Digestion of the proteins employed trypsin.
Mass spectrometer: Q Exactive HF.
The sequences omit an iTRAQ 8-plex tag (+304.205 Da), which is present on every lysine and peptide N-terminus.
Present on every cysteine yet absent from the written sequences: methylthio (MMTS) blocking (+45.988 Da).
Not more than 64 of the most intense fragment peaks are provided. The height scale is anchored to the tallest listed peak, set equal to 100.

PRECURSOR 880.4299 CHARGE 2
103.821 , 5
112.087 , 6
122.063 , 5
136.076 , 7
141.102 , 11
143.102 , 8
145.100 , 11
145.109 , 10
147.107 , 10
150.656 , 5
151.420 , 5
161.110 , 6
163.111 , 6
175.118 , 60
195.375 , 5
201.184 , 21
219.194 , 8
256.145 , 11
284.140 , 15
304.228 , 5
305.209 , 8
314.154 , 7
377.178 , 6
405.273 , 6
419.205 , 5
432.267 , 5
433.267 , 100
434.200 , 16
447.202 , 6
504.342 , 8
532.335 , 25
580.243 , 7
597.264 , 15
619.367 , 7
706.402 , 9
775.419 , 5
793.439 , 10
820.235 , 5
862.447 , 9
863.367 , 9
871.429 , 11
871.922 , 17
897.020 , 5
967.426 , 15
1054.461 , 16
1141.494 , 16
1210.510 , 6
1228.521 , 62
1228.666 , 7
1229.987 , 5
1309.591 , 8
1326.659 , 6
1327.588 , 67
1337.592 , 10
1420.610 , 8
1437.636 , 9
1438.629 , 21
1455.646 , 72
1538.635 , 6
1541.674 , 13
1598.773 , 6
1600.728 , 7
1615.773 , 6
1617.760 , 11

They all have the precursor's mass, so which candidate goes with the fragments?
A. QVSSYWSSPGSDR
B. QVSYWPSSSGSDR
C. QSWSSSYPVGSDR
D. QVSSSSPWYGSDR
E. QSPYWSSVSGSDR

It is D, QVSSSSPWYGSDR. Match counts for b and y ions: 12 for A, 10 for B, 7 for C, 15 for D and 6 for E.

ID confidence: 99%
Ion assignments:
m/z 112.087: imm. R-NH3
m/z 136.076: imm. Y
m/z 175.118: y1
m/z 256.145: int. PW-CO
m/z 284.140: int. PW
m/z 377.178: y3
m/z 405.273: a1
m/z 433.267: b1
m/z 434.200: y4
m/z 447.202: int. PWY
m/z 504.342: a2
m/z 532.335: b2
m/z 580.243: y5-NH3
m/z 597.264: y5
m/z 619.367: b3
m/z 706.402: b4
m/z 775.419: b5-H2O
m/z 793.439: b5
m/z 862.447: b6-H2O
m/z 863.367: y7-NH3
m/z 871.429: precursor-H2O++
m/z 871.922: precursor-NH3++
m/z 967.426: y8
m/z 1054.461: y9
m/z 1141.494: y10
m/z 1210.510: y11-H2O
m/z 1228.521: y11
m/z 1309.591: y12-H2O
m/z 1326.659: b9
m/z 1327.588: y12